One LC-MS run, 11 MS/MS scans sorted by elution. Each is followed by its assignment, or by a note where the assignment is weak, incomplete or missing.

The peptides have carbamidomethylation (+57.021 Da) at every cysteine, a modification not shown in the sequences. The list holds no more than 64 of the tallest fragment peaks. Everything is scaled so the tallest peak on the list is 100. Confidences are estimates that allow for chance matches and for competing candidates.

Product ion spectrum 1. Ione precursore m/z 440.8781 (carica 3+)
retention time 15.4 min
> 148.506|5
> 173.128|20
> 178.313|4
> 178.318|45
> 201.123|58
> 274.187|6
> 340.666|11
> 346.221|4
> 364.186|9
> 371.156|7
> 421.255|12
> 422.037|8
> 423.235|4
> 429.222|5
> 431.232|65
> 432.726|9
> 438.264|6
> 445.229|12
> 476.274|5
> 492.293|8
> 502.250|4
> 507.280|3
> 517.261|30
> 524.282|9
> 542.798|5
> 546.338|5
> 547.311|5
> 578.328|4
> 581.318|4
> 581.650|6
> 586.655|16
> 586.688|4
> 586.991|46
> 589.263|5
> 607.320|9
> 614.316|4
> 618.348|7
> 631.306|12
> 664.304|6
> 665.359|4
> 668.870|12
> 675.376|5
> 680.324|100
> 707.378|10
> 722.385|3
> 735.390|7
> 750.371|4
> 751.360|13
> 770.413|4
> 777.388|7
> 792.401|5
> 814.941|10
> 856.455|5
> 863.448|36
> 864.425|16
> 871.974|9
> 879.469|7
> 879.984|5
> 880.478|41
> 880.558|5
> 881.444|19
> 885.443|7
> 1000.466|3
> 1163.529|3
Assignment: none found
Observed mass: 1319.612 Da

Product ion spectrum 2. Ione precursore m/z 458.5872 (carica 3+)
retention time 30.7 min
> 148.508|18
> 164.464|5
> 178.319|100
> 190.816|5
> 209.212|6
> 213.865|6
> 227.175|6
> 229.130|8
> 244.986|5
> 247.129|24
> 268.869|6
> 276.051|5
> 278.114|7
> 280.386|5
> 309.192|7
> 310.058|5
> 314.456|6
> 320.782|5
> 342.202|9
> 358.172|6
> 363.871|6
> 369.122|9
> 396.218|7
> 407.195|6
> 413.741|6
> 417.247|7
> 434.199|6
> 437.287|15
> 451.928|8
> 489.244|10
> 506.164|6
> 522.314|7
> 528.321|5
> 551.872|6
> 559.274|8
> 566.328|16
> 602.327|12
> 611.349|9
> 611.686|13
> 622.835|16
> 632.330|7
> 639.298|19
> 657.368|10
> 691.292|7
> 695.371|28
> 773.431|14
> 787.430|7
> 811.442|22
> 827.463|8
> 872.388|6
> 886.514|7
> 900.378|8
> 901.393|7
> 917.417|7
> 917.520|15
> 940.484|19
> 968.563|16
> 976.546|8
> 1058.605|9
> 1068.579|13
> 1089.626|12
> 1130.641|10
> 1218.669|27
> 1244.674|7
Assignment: LM[Oxidation]ERPILATADK (confidence 0.60)
Observed mass: 1372.740 Da
Fragment assignments:
247.129	z2+H
407.195	c3
489.244	z5
602.327	z6
622.835	c11^2
773.431	c6
886.514	c7
968.563	z9
1058.605	c9
1244.674	c11

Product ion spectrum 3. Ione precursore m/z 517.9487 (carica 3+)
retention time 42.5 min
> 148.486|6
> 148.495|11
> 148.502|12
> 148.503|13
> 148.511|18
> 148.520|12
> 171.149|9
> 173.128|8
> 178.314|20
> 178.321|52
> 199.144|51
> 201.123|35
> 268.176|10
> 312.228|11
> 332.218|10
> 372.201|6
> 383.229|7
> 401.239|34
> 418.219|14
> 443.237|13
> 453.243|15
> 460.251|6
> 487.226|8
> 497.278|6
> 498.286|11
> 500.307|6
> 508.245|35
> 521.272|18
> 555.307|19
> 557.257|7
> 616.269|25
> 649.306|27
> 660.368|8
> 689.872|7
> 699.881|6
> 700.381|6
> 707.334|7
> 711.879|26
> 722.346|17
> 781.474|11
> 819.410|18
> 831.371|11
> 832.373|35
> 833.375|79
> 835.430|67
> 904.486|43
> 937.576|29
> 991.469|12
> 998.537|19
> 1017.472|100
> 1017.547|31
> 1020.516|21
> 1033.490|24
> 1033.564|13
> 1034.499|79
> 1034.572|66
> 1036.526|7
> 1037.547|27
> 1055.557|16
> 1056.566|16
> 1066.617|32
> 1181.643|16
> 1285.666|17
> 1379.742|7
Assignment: HIMVGIIREDSPGK (confidence 0.99)
Mods: none
Calculated monoisotopic mass: 1550.8239 Da
Intensity explained: 20%
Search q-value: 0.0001
Observed mass: 1550.824 Da
Fragment assignments:
268.176	c2
372.201	z4
487.226	z5
497.278	c4-H
498.286	c4
555.307	c5
616.269	z6
699.881	z13^2
700.381	z13^2 M+1
711.879	c13^2
781.474	c7
937.576	c8
998.537	z9
1055.557	z10
1056.566	z10+H
1066.617	c9
1181.643	c10
1285.666	z12

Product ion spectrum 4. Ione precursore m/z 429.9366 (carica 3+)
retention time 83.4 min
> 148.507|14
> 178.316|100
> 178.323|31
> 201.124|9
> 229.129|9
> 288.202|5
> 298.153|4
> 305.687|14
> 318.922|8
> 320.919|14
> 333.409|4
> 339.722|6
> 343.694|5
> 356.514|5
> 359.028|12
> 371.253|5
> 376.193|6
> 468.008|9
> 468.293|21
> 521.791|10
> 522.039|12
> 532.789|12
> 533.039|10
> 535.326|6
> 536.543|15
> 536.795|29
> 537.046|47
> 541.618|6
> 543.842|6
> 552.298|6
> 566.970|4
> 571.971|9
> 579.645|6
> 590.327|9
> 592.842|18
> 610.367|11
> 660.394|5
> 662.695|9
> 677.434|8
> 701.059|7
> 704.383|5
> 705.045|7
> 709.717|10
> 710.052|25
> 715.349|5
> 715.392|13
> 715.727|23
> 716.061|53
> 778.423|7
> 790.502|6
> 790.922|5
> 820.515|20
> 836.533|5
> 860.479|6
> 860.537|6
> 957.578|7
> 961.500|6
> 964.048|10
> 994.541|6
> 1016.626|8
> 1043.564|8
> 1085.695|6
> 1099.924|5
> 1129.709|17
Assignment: unknown
Observed mass: 1286.788 Da

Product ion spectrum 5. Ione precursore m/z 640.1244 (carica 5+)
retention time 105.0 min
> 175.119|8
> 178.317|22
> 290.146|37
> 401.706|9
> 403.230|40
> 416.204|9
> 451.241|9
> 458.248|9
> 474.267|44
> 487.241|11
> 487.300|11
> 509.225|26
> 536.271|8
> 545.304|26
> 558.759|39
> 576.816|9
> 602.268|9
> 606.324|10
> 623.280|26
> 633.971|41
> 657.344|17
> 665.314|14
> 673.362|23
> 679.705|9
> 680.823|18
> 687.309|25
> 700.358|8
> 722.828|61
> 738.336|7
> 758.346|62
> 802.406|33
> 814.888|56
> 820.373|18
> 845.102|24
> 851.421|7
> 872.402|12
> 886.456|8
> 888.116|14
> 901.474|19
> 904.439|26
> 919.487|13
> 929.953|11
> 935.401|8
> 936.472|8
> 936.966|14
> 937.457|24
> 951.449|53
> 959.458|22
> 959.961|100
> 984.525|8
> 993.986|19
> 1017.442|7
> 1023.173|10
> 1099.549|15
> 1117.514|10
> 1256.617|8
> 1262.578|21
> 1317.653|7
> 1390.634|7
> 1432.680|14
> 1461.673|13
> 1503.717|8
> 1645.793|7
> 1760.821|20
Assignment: LFEEEEVSHDKDLLLGDEPLQGAEDLKK (confidence 0.90)
Mods: none
Calculated monoisotopic mass: 3195.5823 Da
Intensity explained: 17%
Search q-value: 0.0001
Observed mass: 3195.586 Da
Fragment assignments:
487.300	z4
536.271	c4
606.324	z11^2
665.314	c5
680.823	c11^2
700.358	y13^2
738.336	c12^2
845.102	z23^3
851.421	c14^2
888.116	z24^3
904.439	c24^3
919.487	z17^2
936.472	c16^2
936.966	c16^2 M+1
993.986	c17^2
1023.173	c27^3
1117.514	c9

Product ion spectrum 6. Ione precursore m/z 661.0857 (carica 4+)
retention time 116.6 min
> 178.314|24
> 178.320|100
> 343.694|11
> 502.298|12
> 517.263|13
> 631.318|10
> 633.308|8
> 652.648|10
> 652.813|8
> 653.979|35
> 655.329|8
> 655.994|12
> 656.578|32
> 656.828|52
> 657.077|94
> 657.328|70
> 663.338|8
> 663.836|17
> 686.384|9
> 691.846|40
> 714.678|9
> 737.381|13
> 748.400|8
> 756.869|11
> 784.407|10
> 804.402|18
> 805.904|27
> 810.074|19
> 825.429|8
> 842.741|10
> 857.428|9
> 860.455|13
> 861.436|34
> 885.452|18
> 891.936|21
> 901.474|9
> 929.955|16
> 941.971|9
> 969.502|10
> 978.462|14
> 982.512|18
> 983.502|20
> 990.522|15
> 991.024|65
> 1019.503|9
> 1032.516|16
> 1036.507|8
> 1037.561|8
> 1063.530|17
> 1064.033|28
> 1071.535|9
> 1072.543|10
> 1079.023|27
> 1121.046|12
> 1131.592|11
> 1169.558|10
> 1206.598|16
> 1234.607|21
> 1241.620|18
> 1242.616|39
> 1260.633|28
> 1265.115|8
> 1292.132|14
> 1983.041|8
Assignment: VDGIDMIVDGHRGEVFTNPSDVLR (confidence 0.90)
Mods: none
Calculated monoisotopic mass: 2640.2966 Da
Intensity explained: 54%
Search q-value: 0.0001
Observed mass: 2640.314 Da
Fragment assignments:
343.694	y6^2
502.298	y4
517.263	c5
652.648	b18^3
656.578	parent-H2O^4
656.828	parent-NH3^4
657.077	parent-NH3^4 M+1
657.328	parent-NH3^4 M+2
663.338	c12^2
686.384	y6
691.846	c13^2
737.381	z13^2
784.407	z7
804.402	z22^3
805.904	c15^2
842.741	z23^3
860.455	c8
885.452	z8
891.936	z16^2
901.474	y8
929.955	c17^2
978.462	b18^2
1063.530	z19^2
1064.033	z19^2 M+1
1071.535	y19^2
1079.023	c20^2
1121.046	z20^2
1131.592	z10
1169.558	c11
1242.616	c23^2
1260.633	z11

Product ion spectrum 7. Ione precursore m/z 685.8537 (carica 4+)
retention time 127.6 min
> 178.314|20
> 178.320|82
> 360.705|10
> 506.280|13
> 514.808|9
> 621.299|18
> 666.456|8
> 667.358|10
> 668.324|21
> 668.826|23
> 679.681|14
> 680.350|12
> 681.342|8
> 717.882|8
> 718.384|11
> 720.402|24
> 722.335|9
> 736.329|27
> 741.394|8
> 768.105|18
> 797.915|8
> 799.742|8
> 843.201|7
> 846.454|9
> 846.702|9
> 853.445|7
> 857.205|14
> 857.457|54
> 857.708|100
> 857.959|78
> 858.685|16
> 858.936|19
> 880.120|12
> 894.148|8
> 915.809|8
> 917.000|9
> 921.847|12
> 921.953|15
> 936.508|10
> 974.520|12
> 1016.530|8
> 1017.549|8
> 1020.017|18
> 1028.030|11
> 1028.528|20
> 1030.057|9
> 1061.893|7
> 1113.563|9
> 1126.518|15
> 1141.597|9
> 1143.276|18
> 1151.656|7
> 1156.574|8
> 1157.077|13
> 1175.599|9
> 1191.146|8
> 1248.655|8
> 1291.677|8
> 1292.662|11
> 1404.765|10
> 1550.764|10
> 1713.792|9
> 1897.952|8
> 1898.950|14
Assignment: not identified
Observed mass: 2739.386 Da

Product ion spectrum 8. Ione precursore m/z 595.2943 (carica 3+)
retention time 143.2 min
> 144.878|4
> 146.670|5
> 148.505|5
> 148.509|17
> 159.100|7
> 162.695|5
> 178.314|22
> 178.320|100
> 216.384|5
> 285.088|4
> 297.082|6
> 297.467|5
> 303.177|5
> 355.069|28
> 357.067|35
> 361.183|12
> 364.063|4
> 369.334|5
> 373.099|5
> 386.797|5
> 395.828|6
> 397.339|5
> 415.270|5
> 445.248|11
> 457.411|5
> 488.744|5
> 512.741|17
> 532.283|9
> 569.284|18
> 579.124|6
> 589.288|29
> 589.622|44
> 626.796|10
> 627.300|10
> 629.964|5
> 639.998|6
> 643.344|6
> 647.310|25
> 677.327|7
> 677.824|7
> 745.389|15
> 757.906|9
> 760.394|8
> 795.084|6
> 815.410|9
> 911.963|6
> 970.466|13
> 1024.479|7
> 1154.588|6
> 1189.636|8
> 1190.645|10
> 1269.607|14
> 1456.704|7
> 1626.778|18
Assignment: DVVHELMEALDTQQR (confidence 0.85)
Mods: none
Calculated monoisotopic mass: 1782.8570 Da
Intensity explained: 40%
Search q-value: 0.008
Observed mass: 1782.861 Da
Fragment assignments:
159.100	z1
303.177	y2
512.741	b9^2
532.283	y4
569.284	b10^2
589.288	parent-H2O^3
589.622	parent-NH3^3
626.796	b11^2
627.300	b11^2 M+1
647.310	y5
677.327	b12^2
677.824	b12^2 M+1
760.394	y6
815.410	z7
970.466	c8
1024.479	b9
1154.588	c10
1269.607	c11
1626.778	c14

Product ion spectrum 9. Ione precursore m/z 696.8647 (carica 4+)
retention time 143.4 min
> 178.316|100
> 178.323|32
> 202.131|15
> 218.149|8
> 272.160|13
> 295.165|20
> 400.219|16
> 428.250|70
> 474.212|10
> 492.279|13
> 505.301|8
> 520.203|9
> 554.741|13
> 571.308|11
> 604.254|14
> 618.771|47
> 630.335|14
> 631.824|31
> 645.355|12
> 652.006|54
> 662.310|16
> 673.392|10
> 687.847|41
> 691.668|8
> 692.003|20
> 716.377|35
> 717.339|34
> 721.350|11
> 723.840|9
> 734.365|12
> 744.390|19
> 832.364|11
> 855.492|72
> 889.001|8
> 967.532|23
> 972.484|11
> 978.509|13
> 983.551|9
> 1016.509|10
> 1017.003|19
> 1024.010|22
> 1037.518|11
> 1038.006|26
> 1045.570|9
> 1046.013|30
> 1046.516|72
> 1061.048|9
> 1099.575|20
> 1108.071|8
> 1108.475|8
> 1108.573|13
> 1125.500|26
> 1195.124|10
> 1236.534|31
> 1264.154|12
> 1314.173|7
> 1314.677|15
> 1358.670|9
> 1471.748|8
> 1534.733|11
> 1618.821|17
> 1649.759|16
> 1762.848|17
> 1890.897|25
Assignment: no confident match
Observed mass: 2783.430 Da
Part of the spectrum fits: MNPNFLDFEQPIADLQAK (3+, m/z 697.68): y2 218.149, b5 604.254, y6 645.355, b6 717.339, b7 832.364, y8 855.492, y9 983.551, b9 1108.475, b10 1236.534

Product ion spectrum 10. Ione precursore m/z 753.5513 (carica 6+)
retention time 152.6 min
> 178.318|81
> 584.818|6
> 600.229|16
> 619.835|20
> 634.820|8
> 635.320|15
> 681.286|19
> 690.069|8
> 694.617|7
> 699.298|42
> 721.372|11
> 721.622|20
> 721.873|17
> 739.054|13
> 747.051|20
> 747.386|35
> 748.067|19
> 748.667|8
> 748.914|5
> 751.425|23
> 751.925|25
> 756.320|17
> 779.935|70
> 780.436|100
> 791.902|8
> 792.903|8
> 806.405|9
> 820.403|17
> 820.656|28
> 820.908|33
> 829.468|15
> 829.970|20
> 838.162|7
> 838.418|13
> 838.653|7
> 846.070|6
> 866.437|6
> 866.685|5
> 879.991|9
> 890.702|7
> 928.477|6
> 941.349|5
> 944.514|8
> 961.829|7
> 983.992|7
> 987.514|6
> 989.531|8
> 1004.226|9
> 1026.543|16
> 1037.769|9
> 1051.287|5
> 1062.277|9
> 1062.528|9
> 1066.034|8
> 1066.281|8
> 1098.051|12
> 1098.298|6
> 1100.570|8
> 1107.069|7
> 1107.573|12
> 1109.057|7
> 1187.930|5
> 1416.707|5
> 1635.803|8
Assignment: no peptide assigned
Observed mass: 4515.264 Da

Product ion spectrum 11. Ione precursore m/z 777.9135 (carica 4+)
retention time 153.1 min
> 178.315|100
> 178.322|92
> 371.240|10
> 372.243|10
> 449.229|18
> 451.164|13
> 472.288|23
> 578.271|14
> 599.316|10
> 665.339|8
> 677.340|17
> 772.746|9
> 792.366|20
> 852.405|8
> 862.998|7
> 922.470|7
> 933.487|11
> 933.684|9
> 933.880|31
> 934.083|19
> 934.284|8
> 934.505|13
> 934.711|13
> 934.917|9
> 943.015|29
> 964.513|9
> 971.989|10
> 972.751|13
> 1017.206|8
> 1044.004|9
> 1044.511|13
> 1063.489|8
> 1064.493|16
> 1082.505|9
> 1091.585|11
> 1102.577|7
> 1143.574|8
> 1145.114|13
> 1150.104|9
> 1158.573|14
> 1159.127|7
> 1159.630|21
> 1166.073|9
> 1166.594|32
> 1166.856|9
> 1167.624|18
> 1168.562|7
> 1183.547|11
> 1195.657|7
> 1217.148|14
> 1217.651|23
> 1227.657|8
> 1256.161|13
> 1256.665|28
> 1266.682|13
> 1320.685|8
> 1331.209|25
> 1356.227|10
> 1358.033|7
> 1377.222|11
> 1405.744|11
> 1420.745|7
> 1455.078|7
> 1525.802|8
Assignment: HFFEVDRHFVVLAALEALADRGEIEPK (confidence 0.90)
Mods: none
Calculated monoisotopic mass: 3107.6193 Da
Intensity explained: 26%
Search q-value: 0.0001
Observed mass: 3107.625 Da
Fragment assignments:
449.229	c3
578.271	c4
599.316	z5
677.340	c5
792.366	c6
964.513	c16^2
1159.127	y21-NH3^2
1159.630	z21^2
1217.148	z22^2
1217.651	z22^2 M+1
1227.657	c21^2
1256.161	c22^2
1256.665	c22^2 M+1
1266.682	z23^2
1320.685	c23^2
1331.209	z24^2
1377.222	c24^2

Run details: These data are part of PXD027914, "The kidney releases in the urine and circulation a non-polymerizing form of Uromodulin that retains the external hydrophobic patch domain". Recorded for this sample: organism: Homo sapiens; method: Orbitrap Fusion Lumos, trypsin digest, EThcD. The protease used was trypsin. Spectra were acquired by EThcD fragmentation.